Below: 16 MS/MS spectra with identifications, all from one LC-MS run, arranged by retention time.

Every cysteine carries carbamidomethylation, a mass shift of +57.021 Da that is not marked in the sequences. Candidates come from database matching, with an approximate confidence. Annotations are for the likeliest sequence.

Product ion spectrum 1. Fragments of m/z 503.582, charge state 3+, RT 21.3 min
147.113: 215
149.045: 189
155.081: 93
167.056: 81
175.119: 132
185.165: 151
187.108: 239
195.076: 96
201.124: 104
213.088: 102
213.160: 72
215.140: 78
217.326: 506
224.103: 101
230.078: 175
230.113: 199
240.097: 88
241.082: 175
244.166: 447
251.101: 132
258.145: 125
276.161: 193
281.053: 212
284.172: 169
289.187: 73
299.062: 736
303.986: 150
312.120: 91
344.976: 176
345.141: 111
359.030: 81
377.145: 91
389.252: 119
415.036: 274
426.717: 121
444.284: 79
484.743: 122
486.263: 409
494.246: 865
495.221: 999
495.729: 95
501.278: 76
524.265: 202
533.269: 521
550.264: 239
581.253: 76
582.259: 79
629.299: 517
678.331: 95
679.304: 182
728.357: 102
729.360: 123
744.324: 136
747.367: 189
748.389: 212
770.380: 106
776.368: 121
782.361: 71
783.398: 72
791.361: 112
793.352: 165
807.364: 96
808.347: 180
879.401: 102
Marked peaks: 147.113: y1 +K, 284.172: y2 +H, 770.380: y7, 484.743: y9++ +PT, 533.269: y10++ +P, 230.113: b2 +TQ, 345.141: b3 +D, 524.265: y10-H2O++, 213.088: b2-NH3
Suggested sequence: TQDVPPTSQGVDHK [strong, 90%]
PTMs: none

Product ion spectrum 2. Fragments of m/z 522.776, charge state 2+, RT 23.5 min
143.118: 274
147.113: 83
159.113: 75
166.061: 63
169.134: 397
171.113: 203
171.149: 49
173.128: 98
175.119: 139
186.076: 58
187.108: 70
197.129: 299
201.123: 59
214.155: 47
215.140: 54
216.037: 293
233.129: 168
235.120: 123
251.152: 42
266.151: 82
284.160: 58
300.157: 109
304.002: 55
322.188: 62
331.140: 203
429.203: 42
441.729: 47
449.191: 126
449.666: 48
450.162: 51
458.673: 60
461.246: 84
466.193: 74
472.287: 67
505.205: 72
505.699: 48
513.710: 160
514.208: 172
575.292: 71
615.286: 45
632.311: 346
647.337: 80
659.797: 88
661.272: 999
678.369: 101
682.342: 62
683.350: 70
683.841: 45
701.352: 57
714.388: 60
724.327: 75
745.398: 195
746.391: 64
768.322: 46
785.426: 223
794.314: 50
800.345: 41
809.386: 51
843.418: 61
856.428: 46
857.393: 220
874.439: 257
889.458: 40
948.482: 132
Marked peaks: 175.119: y1 +R, 461.246: y4 +GQT, 575.292: y5 +N, 632.311: y6 +G, 745.398: y7 +L, 874.439: y8 +E, 171.113: b2 +AV, 300.157: b3 +E, 615.286: y6-NH3, 856.428: y8-H2O, 143.118: a2
Suggested sequence: AVELGNGQTR [very strong, 99%]
PTMs: none
Probable co-eluting peptide: VSPVPDNCR, charge 2, m/z 522.25; its peaks: 187.108: b2, 284.160: b3, 449.191: y3, 661.272: y5, 857.393: y7

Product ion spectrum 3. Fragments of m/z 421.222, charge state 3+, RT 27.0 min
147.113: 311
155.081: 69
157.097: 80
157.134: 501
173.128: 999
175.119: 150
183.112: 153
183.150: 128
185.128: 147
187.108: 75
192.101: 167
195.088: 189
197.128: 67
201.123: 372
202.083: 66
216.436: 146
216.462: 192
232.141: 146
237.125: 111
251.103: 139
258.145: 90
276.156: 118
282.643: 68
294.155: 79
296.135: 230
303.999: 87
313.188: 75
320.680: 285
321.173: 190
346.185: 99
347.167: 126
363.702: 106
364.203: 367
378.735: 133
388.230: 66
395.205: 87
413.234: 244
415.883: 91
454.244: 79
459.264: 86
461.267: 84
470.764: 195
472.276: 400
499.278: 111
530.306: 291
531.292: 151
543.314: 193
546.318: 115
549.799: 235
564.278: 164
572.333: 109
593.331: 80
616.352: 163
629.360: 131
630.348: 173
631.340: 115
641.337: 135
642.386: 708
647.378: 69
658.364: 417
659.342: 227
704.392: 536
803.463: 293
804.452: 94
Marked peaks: 147.113: y1 +K, 461.267: y4 +NSI, 647.378: y6 +SV, 704.392: y7 +G, 803.463: y8 +V, 470.764: y9++ +H, 499.278: y10++ +G, 549.799: y11++ +T, 543.314: y5-NH3, 629.360: y6-H2O, 630.348: y6-NH3, 237.125: a2, 294.155: int. GHV, 296.135: int. TGH, 395.205: int. TGHV
Suggested sequence: YTGHVGSVNSIK [very strong, 99%]
PTMs: none

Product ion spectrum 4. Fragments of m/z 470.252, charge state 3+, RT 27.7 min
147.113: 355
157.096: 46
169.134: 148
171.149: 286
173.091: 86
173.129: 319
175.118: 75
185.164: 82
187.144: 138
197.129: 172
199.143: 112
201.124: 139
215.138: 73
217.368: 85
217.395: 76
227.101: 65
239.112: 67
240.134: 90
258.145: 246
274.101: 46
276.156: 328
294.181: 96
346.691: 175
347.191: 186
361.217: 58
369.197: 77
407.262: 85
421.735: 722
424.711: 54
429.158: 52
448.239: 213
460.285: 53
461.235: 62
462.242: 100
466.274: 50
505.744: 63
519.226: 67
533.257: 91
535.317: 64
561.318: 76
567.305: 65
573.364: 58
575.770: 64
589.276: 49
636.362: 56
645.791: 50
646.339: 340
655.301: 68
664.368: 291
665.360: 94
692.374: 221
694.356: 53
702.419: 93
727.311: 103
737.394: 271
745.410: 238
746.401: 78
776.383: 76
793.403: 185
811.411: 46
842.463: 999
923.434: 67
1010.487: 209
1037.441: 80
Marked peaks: 147.113: y1 +K, 737.394: y6, 369.197: y6++, 462.242: y8++ +GE, 1010.487: y9 +S, 505.744: y9++, 199.143: b2 +VV, 424.711: y7-H2O++, 646.339: y12-H2O++, 171.149: a2, 274.101: int. SGE
Suggested sequence: VVTVSGEPEQVHK [strong, 90%]
PTMs: none

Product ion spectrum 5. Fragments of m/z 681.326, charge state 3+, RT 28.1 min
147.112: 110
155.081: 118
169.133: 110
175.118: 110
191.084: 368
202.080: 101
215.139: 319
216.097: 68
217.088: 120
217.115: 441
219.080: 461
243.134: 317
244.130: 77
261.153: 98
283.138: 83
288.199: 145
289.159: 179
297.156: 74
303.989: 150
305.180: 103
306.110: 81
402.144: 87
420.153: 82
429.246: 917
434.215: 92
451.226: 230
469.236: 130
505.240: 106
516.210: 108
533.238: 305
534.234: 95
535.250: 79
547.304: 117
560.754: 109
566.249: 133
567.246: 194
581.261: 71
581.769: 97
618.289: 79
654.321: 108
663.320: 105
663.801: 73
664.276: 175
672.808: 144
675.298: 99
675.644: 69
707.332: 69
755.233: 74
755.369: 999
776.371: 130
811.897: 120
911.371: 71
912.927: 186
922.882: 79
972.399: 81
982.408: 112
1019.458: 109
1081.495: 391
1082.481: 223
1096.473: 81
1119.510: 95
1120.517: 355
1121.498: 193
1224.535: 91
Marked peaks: 147.112: y1 +K, 261.153: y2 +N, 429.246: y4 +PA, 663.320: y13++, 755.369: y15++ +PS, 811.897: y16++ +L, 219.080: b2 +M(+15.99)A, 306.110: b3 +S, 420.153: b4 +N, 533.238: b5 +L, 244.130: y2-NH3, 654.321: y13-H2O++, 155.081: b2-CH4SO, 402.144: b4-H2O, 469.236: b5-CH4SO, 516.210: b5-NH3, 191.084: a2, 505.240: a5, 675.644: p-NH3+++, 283.138: int. PAN
Suggested sequence: M(+15.99)ASNLPSTADSSHQAVPANK [strong, 90%]
PTMs: oxidation on M1

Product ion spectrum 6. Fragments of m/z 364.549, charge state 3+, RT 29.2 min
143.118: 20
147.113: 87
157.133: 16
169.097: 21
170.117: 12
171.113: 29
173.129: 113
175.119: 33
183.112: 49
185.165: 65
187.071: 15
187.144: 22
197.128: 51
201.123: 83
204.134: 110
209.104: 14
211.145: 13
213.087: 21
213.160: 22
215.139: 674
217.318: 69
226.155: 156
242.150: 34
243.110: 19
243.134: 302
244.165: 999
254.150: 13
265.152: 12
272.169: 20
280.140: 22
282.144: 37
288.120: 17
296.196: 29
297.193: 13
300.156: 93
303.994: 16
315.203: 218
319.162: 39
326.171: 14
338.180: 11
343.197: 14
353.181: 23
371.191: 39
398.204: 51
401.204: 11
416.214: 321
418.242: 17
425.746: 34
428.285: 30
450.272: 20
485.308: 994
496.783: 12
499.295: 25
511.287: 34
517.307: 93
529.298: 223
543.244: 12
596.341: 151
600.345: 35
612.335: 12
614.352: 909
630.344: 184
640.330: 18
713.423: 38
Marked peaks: 175.119: y1 +R, 272.169: y2 +P, 499.295: y4 +VQ, 600.345: y5 +T, 713.423: y6 +L, 425.746: y7++ +H, 496.783: y9++ +AA, 171.113: b2 +VA, 242.150: b3 +A, 143.118: a2
Suggested sequence: VAAHLTVQPR [strong, 90%]
PTMs: none

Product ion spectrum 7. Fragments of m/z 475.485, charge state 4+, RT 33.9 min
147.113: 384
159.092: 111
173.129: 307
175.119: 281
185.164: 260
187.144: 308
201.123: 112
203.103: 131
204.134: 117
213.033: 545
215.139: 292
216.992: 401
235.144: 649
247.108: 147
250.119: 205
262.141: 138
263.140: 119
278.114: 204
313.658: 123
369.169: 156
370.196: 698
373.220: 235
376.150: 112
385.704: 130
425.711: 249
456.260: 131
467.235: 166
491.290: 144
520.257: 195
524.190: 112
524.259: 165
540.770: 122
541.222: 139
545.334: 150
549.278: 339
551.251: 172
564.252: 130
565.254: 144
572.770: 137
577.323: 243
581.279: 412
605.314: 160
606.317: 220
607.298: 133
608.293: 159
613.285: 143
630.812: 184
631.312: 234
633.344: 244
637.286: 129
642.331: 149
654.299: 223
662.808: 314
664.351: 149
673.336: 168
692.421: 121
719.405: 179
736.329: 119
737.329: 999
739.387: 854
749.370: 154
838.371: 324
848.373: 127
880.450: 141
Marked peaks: 175.119: y1 +R, 642.331: y6, 739.387: y7 +P, 370.196: y7++, 541.222: b4, 654.299: b5 +L, 425.711: y8-H2O++, 524.190: b4-NH3, 637.286: b5-NH3, 749.370: b6-H2O
Suggested sequence: QHM(+15.99)QLLYTEPGATHTR [strong, 90%]
PTMs: oxidation on M3

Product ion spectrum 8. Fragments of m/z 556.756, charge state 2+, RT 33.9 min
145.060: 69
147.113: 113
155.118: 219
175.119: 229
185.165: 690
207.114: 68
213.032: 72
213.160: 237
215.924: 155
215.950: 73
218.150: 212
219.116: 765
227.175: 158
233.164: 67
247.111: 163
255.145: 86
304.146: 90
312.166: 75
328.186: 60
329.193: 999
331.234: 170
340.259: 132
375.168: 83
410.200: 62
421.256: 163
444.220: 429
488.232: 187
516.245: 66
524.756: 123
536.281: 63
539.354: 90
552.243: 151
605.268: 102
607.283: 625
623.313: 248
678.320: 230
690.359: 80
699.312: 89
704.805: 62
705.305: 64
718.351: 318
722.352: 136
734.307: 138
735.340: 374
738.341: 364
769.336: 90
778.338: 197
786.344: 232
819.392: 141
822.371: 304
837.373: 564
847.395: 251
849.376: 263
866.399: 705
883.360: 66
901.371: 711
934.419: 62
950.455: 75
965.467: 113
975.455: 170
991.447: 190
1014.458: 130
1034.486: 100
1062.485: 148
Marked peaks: 175.119: y1 +R, 421.256: y3 +FV, 536.281: y4 +D, 623.313: y5 +S, 738.341: y6 +D, 866.399: y7 +Q, 965.467: y8 +V, 247.111: b2 +M(+15.99)V, 375.168: b3 +Q, 849.376: y7-NH3, 219.116: a2, 524.756: p-CH4SO++
Suggested sequence: M(+15.99)VQDSDFVR [very strong, 99%]
PTMs: oxidation on M1
Probable co-eluting peptide: IFRDGEESGAYDGPR, charge 3, m/z 556.93; its peaks: 329.193: y3, 444.220: y4, 607.283: y5, 678.320: y6, 718.351: b6, 735.340: y7, 822.371: y8, 847.395: b7, 934.419: b8, 991.447: b9, 1062.485: b10

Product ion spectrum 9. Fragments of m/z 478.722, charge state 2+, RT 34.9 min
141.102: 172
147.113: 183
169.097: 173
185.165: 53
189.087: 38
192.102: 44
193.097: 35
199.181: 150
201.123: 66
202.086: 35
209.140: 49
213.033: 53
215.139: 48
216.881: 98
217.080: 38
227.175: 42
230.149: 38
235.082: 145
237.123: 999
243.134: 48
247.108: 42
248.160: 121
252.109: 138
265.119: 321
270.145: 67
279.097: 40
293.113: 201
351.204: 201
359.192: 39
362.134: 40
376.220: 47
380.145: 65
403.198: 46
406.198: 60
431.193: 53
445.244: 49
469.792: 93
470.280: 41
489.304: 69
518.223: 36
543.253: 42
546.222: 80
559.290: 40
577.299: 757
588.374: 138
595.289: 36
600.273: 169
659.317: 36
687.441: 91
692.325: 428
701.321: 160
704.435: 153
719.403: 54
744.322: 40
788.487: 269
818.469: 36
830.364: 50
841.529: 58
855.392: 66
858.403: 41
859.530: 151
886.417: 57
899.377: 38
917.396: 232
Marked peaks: 147.113: y1 +K, 351.204: y3 +GF, 577.299: y5 +PE, 692.325: y6 +D, 855.392: y7 +Y, 265.119: b2 +TY, 380.145: b3 +D, 559.290: y5-H2O, 247.108: b2-H2O, 362.134: b3-H2O, 237.123: a2, 279.097: int. YD, 431.193: int. PEGF
Suggested sequence: TYDPEGFK [very strong, 99%]
PTMs: none

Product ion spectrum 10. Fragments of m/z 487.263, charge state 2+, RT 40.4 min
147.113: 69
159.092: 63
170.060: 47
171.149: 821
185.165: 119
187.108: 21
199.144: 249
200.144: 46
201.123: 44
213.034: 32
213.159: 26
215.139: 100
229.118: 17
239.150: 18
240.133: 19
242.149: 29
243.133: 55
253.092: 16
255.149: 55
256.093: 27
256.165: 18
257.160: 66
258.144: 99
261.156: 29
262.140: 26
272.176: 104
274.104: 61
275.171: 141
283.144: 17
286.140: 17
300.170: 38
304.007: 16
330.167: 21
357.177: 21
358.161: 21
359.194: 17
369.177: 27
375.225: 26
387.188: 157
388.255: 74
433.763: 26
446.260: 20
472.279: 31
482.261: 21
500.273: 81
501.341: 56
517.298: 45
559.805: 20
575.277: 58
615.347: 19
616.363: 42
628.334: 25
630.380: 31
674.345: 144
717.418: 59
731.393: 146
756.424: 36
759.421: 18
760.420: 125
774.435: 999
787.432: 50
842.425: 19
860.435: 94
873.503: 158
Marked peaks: 147.113: y1 +K, 262.140: y2 +D, 375.225: y3 +L, 446.260: y4 +A, 517.298: y5 +A, 616.363: y6 +V, 731.393: y7 +D, 860.435: y8 +E, 243.133: b2 +IE, 358.161: b3 +D, 500.273: y5-NH3, 300.170: y6-NH3++, 842.425: y8-H2O, 215.139: a2, 330.167: a3
Suggested sequence: IEDVAALDK [very strong, 99%]
PTMs: none

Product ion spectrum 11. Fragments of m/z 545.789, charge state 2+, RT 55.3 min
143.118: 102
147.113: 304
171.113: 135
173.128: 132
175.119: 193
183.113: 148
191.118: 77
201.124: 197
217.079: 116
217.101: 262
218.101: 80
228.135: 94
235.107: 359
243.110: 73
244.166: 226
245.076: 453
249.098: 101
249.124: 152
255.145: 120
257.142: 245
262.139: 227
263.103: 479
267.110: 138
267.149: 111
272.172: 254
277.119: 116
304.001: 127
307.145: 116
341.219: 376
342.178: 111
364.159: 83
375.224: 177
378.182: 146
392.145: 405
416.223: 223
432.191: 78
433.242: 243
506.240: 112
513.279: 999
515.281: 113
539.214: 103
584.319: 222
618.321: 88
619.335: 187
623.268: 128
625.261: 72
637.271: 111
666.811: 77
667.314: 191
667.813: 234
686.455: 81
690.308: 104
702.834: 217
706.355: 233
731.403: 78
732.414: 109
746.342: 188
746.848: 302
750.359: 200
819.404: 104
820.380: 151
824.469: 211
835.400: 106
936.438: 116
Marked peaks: 147.113: y1 +K, 244.166: y2 +P, 341.219: y3 +P, 824.469: y7, 267.110: b2 +(+42.01)-SH, 364.159: b3 +P, 637.271: b5 +SW, 750.359: b6 +L, 249.098: b2-H2O
Suggested sequence: (+42.01)-SHPSWLPPK [strong, 90%]
PTMs: acetylation on the N-terminus

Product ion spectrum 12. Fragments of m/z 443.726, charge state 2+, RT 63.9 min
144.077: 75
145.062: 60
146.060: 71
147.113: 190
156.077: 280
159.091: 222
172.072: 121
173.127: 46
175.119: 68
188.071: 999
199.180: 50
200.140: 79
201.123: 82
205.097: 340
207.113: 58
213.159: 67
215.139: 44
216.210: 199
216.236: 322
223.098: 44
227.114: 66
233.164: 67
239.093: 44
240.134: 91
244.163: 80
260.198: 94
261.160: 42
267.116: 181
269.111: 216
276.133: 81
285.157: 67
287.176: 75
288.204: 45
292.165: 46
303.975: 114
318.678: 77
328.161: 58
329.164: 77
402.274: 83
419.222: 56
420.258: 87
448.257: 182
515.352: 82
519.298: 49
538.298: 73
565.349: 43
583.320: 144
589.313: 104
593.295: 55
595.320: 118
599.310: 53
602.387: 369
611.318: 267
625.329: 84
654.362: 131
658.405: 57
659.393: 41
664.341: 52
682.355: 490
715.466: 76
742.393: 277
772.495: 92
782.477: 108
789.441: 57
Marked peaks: 175.119: y1 +R, 288.204: y2 +L, 538.298: y4 +YS, 595.320: y5 +G, 682.355: y6 +S, 205.097: b2 +FG, 664.341: y6-H2O
Suggested sequence: FGSGYSLR [strong, 90%]
PTMs: none
Probable co-eluting peptide: NGLSLAALK, charge 2, m/z 443.77; its peaks: 147.113: y1, 172.072: b2, 260.198: y2, 285.157: b3, 402.274: y4, 515.352: y5, 602.387: y6, 772.495: y8

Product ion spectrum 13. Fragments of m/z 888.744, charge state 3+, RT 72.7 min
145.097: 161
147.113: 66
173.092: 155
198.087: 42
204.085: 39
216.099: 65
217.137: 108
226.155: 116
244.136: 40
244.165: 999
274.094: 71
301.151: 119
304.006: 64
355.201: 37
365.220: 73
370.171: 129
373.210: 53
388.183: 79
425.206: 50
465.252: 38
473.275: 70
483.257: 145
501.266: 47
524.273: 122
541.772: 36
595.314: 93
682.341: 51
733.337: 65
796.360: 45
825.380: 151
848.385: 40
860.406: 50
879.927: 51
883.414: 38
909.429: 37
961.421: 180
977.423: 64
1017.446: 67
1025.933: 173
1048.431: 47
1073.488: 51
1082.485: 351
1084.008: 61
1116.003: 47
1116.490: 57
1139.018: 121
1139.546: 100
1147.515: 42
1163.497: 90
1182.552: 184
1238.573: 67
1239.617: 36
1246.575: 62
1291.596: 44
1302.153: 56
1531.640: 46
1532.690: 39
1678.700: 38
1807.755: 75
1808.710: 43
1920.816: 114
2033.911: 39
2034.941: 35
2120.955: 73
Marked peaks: 147.113: y1 +K, 244.165: y2 +P, 733.337: y7, 1163.497: y10 +WED, 1291.596: y11 +K, 961.421: y17++, 1025.933: y18++ +E, 1082.485: y19++ +L, 1139.018: y20++ +I, 1182.552: y21++ +S, 1246.575: y22++ +Q, 173.092: b2 +TA, 301.151: b3 +Q, 388.183: b4 +S, 501.266: b5 +I, 226.155: y2-H2O, 1073.488: y19-H2O++, 370.171: b4-H2O, 483.257: b5-H2O, 1116.003: b20-H2O++, 1116.490: b20-NH3++, 145.097: a2, 473.275: a5, 198.087: int. QS-H2O, 216.099: int. QS
Suggested sequence: TAQSILESEAEDVKWEDSETGDPK [very strong, 99%]
PTMs: none

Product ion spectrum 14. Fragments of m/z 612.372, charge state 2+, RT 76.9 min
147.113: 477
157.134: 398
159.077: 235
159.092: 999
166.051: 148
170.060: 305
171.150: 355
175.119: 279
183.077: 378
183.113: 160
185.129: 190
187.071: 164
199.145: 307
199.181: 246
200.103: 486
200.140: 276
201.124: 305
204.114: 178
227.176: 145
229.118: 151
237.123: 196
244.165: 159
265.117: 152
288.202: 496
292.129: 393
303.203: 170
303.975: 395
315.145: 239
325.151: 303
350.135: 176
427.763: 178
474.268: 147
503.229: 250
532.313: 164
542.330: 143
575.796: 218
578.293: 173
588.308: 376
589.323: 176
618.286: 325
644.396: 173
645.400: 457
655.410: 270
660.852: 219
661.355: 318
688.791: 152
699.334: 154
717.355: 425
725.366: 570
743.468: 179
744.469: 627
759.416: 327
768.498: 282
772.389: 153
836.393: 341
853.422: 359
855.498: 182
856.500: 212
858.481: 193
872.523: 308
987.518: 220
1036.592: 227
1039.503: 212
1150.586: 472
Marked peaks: 147.113: y1 +K, 244.165: y2 +P, 542.330: y5 +QVA, 655.410: y6 +I, 768.498: y7 +I, 229.118: b2 +EV, 325.151: b3-H2O, 201.124: a2
Suggested sequence: EVNLIIQVAPK [strong, 90%]
PTMs: none
Probable co-eluting peptide: DAYQVILDGVK, charge 2, m/z 610.83; its peaks: 187.071: b2, 303.203: y3, 350.135: b3, 644.396: y6, 743.468: y7

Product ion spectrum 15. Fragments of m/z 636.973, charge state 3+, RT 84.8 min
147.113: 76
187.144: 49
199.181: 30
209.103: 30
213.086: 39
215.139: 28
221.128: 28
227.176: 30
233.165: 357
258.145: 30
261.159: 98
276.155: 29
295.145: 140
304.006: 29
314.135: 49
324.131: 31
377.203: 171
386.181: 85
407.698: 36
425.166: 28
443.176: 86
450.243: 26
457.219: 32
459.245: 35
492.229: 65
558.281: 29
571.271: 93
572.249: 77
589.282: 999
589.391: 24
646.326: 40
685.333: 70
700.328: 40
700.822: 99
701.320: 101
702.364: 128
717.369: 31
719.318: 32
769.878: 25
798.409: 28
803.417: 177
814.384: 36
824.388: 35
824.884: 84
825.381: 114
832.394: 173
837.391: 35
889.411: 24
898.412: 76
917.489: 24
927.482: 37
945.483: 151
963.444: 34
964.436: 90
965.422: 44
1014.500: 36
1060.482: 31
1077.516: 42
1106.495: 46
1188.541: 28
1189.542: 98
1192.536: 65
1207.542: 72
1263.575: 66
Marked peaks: 492.229: y4, 964.436: y8, 1077.516: y9 +L, 1192.536: y10 +D, 898.412: y15++, 717.369: b6, 832.394: b7 +D, 945.483: b8 +L, 209.103: y3-H2O++, 1060.482: y9-NH3, 889.411: y15-H2O++, 700.328: b6-NH3, 814.384: b7-H2O, 407.698: b7-H2O++, 700.822: b12-NH3++, 701.320: b12-NH3++ 13C
Suggested sequence: LCVEKSDLETELGEMR [strong, 90%]
PTMs: only the fixed ones

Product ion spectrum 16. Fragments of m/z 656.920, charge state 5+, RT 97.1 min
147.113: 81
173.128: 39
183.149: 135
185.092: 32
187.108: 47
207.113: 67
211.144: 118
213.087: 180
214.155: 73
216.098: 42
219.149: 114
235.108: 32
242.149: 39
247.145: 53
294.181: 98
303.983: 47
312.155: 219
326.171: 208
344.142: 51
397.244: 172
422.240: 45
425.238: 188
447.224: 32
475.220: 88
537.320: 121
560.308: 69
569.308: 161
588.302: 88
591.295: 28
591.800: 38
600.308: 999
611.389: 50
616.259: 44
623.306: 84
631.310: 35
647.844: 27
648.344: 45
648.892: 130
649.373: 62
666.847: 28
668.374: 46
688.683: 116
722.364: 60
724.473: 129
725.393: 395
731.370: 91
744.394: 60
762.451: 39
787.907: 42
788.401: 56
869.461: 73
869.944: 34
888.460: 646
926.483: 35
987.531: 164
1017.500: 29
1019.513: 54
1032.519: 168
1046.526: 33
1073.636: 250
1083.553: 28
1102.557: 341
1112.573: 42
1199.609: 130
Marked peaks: 147.113: y1 +K, 666.847: y12++, 731.370: y13++ +E, 787.907: y14++ +I, 235.108: b2 +AY, 616.259: b11++, 722.364: y13-H2O++, 207.113: a2
Suggested sequence: AYAANSHQEQMLAQYIESFTQGSIEAHKK [strong, 90%]
PTMs: none
Probable co-eluting peptide: LPDVYGVFQFK, charge 2, m/z 656.85; its peaks: 211.144: b2, 294.181: y2, 326.171: b3, 422.240: y3, 425.238: b4, 569.308: y4, 588.302: b5, 668.374: y5, 725.393: y6, 744.394: b7, 888.460: y7, 987.531: y8, 1019.513: b9, 1102.557: y9, 1199.609: y10

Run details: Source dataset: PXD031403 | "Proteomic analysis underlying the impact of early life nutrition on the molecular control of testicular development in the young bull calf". The sample material stems from Bos taurus. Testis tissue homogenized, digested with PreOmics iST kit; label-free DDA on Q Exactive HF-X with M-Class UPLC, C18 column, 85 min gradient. Sample conditions: material: testes parenchyma. Protease: trypsin. Precursor fragmentation: HCD.